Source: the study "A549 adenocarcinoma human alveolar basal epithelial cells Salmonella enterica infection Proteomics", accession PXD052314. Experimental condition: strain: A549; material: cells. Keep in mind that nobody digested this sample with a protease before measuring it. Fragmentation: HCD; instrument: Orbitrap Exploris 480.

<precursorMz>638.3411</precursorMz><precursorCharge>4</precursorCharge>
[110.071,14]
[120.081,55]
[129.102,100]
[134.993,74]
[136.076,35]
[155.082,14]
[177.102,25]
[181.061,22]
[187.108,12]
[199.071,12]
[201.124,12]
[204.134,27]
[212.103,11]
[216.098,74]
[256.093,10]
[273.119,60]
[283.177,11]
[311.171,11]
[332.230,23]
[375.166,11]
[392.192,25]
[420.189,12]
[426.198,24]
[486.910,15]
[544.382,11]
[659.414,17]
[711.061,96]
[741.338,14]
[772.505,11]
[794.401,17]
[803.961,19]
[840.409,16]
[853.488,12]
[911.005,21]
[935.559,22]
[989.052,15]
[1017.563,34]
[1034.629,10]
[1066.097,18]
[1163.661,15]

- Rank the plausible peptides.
  SQGFPGGVDVSEVKEVYLDLVKKG
Match probability: 99%

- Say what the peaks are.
  - 204.134: y2
- 332.230: y3
- 544.382: y5
- 659.414: y6
- 772.505: y7
- 935.559: y8
- 1034.629: y9
- 1163.661: y10
- 803.961: y14²⁺
- 853.488: y15²⁺
- 911.005: y16²⁺
- 989.052: y18²⁺
- 1017.563: y19²⁺
- 1066.097: y20²⁺
- 711.061: y20³⁺
- 216.098: b2
- 273.119: b3
- 420.189: b4
- 187.108: y2-NH3
- 199.071: b2-NH3
- 256.093: b3-NH3
- 392.192: a4
- 155.082: internal PG
- 212.103: internal PGG
- 311.171: internal PGGV
- 426.198: internal PGGVD
- 120.081: immonium F
- 136.076: immonium Y

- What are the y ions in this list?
  y2, y3, y5, y6, y7, y8, y9, y10, y14, y15, y16, y18, y19 and y20.

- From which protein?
  TOM1-like protein 1 (TOM1L1, O75674, Homo sapiens), residues 127 to 150.

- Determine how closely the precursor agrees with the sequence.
  m/z calculated: 638.3417. Resulting error: -0.9 ppm.